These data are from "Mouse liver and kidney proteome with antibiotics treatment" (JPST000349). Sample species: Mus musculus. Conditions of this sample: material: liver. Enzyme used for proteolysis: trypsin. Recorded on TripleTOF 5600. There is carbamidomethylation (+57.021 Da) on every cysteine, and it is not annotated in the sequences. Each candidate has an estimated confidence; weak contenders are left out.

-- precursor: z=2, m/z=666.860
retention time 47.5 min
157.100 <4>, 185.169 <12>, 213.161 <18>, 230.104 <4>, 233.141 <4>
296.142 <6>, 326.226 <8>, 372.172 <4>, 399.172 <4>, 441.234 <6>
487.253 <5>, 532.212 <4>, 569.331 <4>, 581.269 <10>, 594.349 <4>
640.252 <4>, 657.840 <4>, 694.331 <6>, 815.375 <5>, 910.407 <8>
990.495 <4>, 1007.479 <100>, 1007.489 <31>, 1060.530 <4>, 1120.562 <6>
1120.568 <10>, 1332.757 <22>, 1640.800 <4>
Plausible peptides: unknown